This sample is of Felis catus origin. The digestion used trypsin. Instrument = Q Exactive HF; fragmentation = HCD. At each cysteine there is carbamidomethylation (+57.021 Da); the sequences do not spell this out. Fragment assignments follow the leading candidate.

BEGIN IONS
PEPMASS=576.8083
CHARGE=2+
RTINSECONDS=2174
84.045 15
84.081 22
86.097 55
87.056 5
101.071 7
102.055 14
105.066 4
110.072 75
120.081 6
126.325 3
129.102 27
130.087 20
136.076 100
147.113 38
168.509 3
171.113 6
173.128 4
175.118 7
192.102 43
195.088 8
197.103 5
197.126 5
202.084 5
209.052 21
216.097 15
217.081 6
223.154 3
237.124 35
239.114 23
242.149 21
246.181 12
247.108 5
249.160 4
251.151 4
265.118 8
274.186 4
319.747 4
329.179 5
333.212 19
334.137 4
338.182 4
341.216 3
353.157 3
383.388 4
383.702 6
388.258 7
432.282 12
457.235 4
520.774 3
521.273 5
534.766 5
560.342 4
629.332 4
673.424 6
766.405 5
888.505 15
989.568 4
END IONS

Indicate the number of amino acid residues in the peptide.
It has 10 residues.

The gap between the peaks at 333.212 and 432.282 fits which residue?
A gap of 99.070 fits valine (V), residue mass 99.068.

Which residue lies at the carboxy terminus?
K, lysine.

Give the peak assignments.
y1 = 147.113 | y2 = 246.181 | y3 = 333.212 | y4 = 432.282 | y5 = 560.342 | y6 = 673.424 | y8 = 888.505 | y9 = 989.568 | b2 = 265.118 | y1-H2O = 129.102 | y1-NH3 = 130.087 | b2-H2O = 247.108 | b3-H2O = 334.137 | a2 = 237.124 | SQ internal = 216.097 | QL internal = 242.149 | SQL internal = 329.179 | LQV internal = 341.216 | imm(Q-NH3) = 84.045 | imm(K-NH3) = 84.081 | imm(L/I) = 86.097 | imm(Q) = 101.071 | imm(Y) = 136.076

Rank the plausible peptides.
{"YTSQLQVSVK": "90%"}

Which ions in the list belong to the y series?
y1, y2, y3, y4, y5, y6, y8 and y9.

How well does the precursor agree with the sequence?
By calculation the m/z is 576.8166, which means an error of -14.4 ppm.

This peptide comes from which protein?
FHA domain-containing protein (CEP170B, A0ABI7XLB6), residues 288 to 297.